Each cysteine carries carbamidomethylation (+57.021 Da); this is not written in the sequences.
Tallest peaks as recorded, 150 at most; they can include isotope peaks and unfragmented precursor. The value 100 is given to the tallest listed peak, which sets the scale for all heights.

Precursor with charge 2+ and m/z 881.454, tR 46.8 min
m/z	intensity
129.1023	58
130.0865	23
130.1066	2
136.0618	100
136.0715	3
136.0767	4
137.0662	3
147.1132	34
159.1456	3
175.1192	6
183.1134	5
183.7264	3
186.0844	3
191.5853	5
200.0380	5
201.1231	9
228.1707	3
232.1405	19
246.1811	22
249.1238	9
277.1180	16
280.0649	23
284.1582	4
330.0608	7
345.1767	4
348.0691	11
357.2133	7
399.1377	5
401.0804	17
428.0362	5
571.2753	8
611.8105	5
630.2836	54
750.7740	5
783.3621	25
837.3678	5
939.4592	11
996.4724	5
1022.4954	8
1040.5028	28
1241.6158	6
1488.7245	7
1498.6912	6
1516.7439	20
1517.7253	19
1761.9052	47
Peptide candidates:
* GVEERPDGVTVTFEVK 90%
Elemental formula: C77H124N20O27
Monoisotopic mass: 1760.8945 Da
Explained intensity: 46%
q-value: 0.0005
Order taken from the database: G1-R5, P6-D7, G8-V9, V11-E14
Ion assignments: 129.1023 = a2+ | 130.0865 = y1-NH3+ | 130.1066 = a2+ isotope | 147.1132 = y1+ | 228.1707 = y2-H2O+ | 246.1811 = y2+ | 357.2133 = y3-H2O+ | 571.2753 = b5+ | 611.8105 = b12-H2O++ | 783.3621 = b7+ | 939.4592 = b9+ | 1022.4954 = b10-H2O+ | 1040.5028 = b10+ | 1498.6912 = b14-H2O+ | 1516.7439 = b14+ | 1761.9052 = prec+

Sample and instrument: Experimental condition: organism: Bacillus sp. enzyme=trypsin.